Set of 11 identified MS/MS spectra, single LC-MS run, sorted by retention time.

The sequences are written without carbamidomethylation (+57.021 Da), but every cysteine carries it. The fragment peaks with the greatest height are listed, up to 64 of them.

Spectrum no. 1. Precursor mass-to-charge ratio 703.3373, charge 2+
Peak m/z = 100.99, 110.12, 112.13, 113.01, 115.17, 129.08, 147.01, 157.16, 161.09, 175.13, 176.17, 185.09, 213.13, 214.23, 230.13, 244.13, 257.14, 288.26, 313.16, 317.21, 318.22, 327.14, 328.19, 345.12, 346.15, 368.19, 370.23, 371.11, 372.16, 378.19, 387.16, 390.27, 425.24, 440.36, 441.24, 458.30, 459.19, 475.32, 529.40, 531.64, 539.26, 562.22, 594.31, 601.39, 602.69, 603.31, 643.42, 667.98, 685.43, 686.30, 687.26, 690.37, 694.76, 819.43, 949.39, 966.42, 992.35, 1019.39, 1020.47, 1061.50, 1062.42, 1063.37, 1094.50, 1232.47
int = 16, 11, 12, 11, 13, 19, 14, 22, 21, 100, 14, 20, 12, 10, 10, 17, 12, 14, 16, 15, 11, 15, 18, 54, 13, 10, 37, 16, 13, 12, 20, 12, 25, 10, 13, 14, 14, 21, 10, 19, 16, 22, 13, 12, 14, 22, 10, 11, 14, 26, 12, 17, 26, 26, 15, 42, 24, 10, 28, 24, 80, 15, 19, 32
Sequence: GMRPSFSGGAAPDR
How sure: strong
Runners-up: none found
PTMs: none; Measured neutral mass: 1404.660 Da
Ions assigned:
157.16  y1-H2O
161.09  a2
175.13  y1
317.21  a3
327.14  b3-H2O
328.19  b3-NH3
345.12  b3
370.23  y3-NH3
387.16  y3
425.24  b4-NH3
441.24  y4-NH3
458.30  y4
529.40  y5 or b5
643.42  y7
1019.39  b11
1061.50  y11

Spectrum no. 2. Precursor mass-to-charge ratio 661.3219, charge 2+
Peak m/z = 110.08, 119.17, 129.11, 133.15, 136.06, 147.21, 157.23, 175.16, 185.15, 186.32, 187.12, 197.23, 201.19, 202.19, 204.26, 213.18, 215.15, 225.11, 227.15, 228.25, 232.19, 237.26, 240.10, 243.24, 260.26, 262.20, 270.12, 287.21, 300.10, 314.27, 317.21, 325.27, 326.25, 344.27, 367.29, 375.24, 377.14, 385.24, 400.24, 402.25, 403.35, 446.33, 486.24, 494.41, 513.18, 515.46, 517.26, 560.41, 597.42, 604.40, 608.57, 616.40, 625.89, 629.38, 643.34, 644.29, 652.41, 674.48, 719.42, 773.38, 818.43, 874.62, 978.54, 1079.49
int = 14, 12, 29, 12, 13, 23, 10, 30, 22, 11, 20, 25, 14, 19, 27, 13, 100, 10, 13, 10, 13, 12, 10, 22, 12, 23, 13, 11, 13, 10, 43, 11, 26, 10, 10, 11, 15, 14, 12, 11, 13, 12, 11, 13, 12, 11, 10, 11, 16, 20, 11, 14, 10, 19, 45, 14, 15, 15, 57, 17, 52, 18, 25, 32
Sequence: EITCVDSAELGK
How sure: very strong
Runners-up: none found
PTMs: only the fixed ones; Measured neutral mass: 1320.629 Da
Ions assigned:
147.21  y1
187.12  y2-NH3
204.26  y2
215.15  a2
225.11  b2-H2O
243.24  b2
317.21  y3
326.25  b3-H2O
344.27  b3
446.33  y4
486.24  b4-H2O
517.26  y5
604.40  y6
652.41  prec-H2O++
719.42  y7
818.43  y8
978.54  y9
1079.49  y10

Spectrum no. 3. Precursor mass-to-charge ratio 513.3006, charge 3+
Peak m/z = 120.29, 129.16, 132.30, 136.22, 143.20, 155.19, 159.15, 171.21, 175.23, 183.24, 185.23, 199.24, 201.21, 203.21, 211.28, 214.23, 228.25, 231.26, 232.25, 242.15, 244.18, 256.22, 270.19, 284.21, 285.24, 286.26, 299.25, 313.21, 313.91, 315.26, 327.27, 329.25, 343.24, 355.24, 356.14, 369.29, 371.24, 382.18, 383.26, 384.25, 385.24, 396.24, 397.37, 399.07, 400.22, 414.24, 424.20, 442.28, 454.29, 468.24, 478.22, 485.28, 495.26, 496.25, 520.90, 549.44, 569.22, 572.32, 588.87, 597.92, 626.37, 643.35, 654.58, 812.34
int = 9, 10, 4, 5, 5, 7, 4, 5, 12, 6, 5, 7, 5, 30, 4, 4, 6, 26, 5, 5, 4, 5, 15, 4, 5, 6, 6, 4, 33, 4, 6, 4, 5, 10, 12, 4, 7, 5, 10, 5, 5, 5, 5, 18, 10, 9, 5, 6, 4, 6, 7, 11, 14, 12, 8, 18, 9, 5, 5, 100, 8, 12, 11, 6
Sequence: QREALGGRTLLAPR
How sure: strong
Runners-up: none found
PTMs: none; Measured neutral mass: 1536.880 Da
Ions assigned:
175.23  y1
343.24  y3
396.24  b3-H2O
414.24  b3
442.28  y8++
468.24  b4-NH3
485.28  b4 or b9++
569.22  y5

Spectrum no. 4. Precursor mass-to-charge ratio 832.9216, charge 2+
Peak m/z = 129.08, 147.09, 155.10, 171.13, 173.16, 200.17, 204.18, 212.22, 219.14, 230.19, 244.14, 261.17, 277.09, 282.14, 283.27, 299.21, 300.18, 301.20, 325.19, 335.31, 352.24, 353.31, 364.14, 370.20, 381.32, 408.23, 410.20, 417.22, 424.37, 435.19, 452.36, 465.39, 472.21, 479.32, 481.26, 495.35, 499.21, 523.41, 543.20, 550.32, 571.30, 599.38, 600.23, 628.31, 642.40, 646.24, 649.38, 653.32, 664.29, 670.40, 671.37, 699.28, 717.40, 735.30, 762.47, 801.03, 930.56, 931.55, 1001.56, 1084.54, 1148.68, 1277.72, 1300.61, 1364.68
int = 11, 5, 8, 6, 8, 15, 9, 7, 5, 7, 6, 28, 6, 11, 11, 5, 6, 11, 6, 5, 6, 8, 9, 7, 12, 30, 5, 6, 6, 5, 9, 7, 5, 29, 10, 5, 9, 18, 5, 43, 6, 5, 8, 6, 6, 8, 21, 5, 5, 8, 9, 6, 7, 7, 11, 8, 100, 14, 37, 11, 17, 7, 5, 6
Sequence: AGATSEM(ox)APALVAAFGGK
How sure: very strong
Runners-up: none found
PTMs: oxidation on M7; Measured neutral mass: 1663.829 Da
Ions assigned:
129.08  b2
147.09  y1
200.17  b3
204.18  y2
244.14  y3-NH3
261.17  y3
283.27  b4-H2O
301.20  b4
370.20  b5-H2O
408.23  y4
417.22  y9++
479.32  y5
499.21  b6-H2O
550.32  y6
646.24  b7-H2O
649.38  y7
664.29  b7
717.40  b8-H2O
735.30  b8
762.47  y8
930.56  y10
931.55  y10 M+1
1001.56  y11
1148.68  y12
1277.72  y13
1364.68  y14

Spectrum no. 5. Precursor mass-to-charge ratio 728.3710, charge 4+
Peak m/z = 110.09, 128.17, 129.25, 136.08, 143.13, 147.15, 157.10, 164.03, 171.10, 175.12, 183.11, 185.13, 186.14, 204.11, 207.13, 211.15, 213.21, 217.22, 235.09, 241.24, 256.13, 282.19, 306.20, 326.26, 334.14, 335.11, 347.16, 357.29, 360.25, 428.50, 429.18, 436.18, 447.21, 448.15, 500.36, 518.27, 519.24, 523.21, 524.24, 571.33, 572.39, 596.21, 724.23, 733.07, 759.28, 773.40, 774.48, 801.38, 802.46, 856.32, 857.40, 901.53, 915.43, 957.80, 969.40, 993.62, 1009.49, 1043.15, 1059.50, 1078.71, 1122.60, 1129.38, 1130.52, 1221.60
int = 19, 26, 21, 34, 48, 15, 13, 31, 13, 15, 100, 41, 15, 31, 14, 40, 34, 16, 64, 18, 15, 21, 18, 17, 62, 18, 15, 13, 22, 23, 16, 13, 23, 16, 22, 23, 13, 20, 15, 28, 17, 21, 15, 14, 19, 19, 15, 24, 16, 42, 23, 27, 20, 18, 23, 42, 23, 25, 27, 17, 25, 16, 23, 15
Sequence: GIPIATTTAVALAEHHDKDLPYCFNR
How sure: very strong
Runners-up: none found
PTMs: only the fixed ones; Measured neutral mass: 2909.455 Da
Ions assigned:
110.09  immonium H
136.08  immonium Y
143.13  a2
157.10  y1-H2O
171.10  b2
175.12  y1
436.18  y3
596.21  y4
733.07  y11++
759.28  y5
801.38  y12++
856.32  y6
857.40  y6 M+1
901.53  y14++
969.40  y7
993.62  y16++
1043.15  y17++
1078.71  y18++
1129.38  y19++

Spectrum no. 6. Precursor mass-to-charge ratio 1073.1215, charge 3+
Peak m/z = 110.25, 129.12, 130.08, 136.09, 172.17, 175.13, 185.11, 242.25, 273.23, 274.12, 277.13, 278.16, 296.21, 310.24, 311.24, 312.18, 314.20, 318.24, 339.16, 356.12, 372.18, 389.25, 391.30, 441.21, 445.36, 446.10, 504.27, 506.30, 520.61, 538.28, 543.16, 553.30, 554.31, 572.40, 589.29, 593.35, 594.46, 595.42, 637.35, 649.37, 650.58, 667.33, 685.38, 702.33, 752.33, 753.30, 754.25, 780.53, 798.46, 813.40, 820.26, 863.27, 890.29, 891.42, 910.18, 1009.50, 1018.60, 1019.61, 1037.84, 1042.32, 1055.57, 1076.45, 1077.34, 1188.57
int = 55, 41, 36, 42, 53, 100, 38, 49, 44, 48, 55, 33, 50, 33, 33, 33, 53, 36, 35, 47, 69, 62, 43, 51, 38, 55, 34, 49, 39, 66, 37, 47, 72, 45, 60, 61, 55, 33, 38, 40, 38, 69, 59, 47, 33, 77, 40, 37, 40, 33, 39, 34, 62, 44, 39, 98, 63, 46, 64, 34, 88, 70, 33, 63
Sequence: GNTTETGGYHYSMEEMLQLGQHCSMAER
How sure: strong
Runners-up: none found
PTMs: only the fixed ones; Measured neutral mass: 3216.343 Da
Ions assigned:
110.25  immonium H
136.09  immonium Y
172.17  b2
175.13  y1
273.23  b3
506.30  y4
593.35  y5
753.30  y6
754.25  y6 M+1
890.29  y7
891.42  y7 M+1
910.18  y15++
1018.60  y8 or b10
1188.57  y10

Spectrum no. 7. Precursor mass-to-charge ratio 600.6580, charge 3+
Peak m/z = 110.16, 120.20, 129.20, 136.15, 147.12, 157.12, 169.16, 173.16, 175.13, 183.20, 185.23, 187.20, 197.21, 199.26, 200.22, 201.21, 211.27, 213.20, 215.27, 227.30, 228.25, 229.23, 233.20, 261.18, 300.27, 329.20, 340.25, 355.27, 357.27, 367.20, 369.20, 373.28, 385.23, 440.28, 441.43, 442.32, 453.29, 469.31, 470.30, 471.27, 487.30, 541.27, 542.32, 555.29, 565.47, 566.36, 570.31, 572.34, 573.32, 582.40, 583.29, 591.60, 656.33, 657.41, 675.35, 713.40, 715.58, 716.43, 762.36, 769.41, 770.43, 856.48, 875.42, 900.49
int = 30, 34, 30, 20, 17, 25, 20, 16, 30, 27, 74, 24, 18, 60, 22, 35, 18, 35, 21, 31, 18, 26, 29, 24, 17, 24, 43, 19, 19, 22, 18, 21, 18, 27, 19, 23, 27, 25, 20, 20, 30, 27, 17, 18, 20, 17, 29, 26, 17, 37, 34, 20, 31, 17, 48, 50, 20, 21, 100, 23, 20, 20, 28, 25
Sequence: VIPYPIEIISGNEEAR
How sure: strong
Runners-up: none found
PTMs: none; Measured neutral mass: 1798.952 Da
Ions assigned:
136.15  immonium Y
157.12  y1-H2O
175.13  y1
185.23  a2
213.20  b2
570.31  b5
675.35  y6
713.40  b13++
762.36  y7
875.42  y8

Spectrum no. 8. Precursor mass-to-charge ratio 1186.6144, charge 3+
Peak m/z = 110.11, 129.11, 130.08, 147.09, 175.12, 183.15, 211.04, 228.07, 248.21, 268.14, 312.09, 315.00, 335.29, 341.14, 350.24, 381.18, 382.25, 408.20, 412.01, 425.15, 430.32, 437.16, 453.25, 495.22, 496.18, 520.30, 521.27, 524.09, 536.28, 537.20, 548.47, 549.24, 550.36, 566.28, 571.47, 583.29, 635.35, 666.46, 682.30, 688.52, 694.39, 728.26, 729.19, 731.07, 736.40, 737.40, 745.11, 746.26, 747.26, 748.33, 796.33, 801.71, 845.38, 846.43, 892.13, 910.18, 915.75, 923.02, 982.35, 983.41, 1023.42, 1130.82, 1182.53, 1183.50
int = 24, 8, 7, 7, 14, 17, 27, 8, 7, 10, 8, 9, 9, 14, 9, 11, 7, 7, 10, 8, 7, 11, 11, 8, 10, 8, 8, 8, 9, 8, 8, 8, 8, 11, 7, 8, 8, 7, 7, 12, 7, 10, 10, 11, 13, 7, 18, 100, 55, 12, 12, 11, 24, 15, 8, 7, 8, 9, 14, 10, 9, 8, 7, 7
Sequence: LPLGNATQVQHLSELLNM(ox)SDVVSLHVPENASTK
How sure: very strong
Runners-up: none found
PTMs: oxidation on M18; Measured neutral mass: 3556.821 Da
Ions assigned:
110.11  immonium H
129.11  y1-H2O
147.09  y1
183.15  a2
211.04  b2
381.18  b4
495.22  b5
520.30  y5
566.28  b6
728.26  y7-H2O
729.19  y7-NH3
745.11  b14++
746.26  y7
747.26  y7 M+1
801.71  b15++
845.38  y8
846.43  y8 M+1
982.35  y9
983.41  y9 M+1
1023.42  b19-NH3++ or b19-H2O++
1182.53  y11
1183.50  y11 M+1

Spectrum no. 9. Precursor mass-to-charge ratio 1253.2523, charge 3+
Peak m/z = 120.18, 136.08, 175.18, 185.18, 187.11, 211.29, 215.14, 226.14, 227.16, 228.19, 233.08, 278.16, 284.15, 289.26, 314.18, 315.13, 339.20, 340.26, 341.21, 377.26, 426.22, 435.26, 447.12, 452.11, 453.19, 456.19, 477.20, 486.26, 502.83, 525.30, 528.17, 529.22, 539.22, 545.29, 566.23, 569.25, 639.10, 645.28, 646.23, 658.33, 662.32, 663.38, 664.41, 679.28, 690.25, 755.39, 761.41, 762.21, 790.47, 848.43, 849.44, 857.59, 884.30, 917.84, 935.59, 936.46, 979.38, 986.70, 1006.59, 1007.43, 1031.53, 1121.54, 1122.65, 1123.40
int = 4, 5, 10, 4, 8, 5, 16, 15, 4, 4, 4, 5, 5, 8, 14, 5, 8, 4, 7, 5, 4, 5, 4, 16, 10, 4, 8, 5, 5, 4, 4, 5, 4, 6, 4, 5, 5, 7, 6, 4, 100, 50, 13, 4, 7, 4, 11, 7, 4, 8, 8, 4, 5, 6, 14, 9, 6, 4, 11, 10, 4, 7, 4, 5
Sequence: TLVYCSEGSPEGFNPQLFTSGTTYDASSVPIYNR
How sure: strong
Runners-up: none found
PTMs: only the fixed ones; Measured neutral mass: 3756.735 Da
Ions assigned:
120.18  immonium F
136.08  immonium Y
175.18  y1
187.11  a2
215.14  b2
289.26  y2
314.18  b3
452.11  y3
477.20  b4
645.28  y5-NH3
662.32  y5
663.38  y5 M+1
761.41  y6
848.43  y7
935.59  y8
936.46  y8 M+1
979.38  b9-H2O
1006.59  y9
1121.54  y10
1122.65  y10 M+1

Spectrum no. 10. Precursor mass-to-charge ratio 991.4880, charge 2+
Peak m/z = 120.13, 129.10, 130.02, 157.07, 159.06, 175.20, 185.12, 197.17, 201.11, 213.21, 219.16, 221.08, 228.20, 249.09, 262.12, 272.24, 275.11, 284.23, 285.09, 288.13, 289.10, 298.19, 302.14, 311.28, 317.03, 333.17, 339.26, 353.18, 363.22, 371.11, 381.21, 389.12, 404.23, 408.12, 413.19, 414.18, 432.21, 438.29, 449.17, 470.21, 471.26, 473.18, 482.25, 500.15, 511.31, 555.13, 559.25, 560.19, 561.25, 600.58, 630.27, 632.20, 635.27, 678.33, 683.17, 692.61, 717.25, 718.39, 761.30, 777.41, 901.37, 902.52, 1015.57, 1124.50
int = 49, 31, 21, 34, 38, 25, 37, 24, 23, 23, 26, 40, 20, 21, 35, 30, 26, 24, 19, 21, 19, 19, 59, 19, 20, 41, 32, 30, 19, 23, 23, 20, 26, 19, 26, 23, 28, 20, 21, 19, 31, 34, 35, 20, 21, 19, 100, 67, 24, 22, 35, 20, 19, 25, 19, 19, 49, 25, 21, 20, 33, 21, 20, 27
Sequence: WDFAPLQSLELEAGYSR
How sure: strong
Runners-up: none found
PTMs: none; Measured neutral mass: 1980.961 Da
Ions assigned:
120.13  immonium F
157.07  y1-H2O
175.20  y1
262.12  y2
284.23  b2-H2O
302.14  b2
408.12  y3-NH3
449.17  b3
482.25  y4
777.41  y7-H2O
1124.50  y10

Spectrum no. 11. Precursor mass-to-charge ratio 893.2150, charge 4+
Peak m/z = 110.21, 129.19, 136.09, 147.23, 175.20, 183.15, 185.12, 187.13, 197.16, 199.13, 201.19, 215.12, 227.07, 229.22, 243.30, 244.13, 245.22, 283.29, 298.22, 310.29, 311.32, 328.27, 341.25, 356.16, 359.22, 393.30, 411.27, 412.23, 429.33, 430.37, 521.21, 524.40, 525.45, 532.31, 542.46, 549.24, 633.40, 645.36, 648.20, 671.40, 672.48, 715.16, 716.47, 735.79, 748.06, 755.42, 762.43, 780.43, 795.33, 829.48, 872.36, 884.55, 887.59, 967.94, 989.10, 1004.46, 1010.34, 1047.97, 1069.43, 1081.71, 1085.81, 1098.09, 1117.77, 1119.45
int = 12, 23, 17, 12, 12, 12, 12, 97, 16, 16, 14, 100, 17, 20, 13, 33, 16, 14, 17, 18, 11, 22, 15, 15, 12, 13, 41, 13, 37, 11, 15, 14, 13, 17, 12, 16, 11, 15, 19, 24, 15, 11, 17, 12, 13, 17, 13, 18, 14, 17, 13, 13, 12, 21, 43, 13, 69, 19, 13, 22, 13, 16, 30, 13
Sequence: TLITLPENAHVM(ox)PPLVIEDEHDM(ox)LLAITQAGR
How sure: strong
Runners-up: none found
PTMs: oxidation on M12 and oxidation on M23; Measured neutral mass: 3568.831 Da
Ions assigned:
110.21  immonium H
175.20  y1
187.13  a2
197.16  b2-H2O
215.12  b2
328.27  b3
411.27  b4-H2O
412.23  b4-H2O M+1
429.33  b4
430.37  b4 M+1
524.40  b5-H2O
532.31  y5
542.46  b5
645.36  y6
671.40  y12++
716.47  y7
829.48  y8
1010.34  y27+++
1069.43  y19++
1117.77  y20++

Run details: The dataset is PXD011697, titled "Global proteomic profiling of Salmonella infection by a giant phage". Sample origin: Salmonella phage SPN3US. Sample details: material: cells; medium: M9CA medium with glucose. Protein cleavage by trypsin. Measurements were performed with Orbitrap Fusion Lumos as the instrument. Fragment m/z values are accurate only to about 0.5.